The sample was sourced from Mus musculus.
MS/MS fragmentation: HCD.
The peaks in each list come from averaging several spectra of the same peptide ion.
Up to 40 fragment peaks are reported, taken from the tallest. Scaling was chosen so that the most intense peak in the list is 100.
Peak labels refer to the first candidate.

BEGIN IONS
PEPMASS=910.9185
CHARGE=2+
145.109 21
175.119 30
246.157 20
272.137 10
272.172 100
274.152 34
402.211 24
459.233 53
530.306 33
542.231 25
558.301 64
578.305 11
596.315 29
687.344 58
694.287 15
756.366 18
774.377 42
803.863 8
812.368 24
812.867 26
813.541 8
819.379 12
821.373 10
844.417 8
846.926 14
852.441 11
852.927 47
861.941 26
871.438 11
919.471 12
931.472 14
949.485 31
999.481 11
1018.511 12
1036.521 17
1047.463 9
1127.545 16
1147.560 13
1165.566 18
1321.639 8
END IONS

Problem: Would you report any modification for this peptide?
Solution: Yes, it is modified: an iTRAQ 4-plex tag on the N-terminus and phosphorylation on S14.

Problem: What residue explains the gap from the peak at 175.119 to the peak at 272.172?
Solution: The separation is 97.053, consistent with proline (P) at residue mass 97.053.

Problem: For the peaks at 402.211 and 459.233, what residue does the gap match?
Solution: The peaks are 57.022 apart, matching glycine (G) with residue mass 57.021.

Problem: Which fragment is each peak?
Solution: 175.119 y1; 272.172 y2; 694.287 y6; 1047.463 y10; 274.152 b1; 402.211 b2; 459.233 b3; 558.301 b4; 687.344 b5; 774.377 b6; 999.481 b9; 1127.545 b10; 596.315 y6-H3PO4; 852.441 y9-H3PO4; 949.485 y10-H3PO4; 1036.521 y11-H3PO4; 1165.566 y12-H3PO4; 1321.639 y14-H3PO4; 756.366 b6-H2O; 246.157 a1; 530.306 a4; 145.109 tag ion

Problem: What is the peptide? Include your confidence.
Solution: (itraq4)-EQGVESPGAQPASS(ph)PR (0.90) or (itraq4)-EQGVESPGAQPAS(ph)SPR (0.10)
The site of the modification is ambiguous.

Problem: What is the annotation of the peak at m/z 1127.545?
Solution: For m/z 1127.545, the assignment is b10: the first 10 residues (EQGVESPGAQ), charge 1+.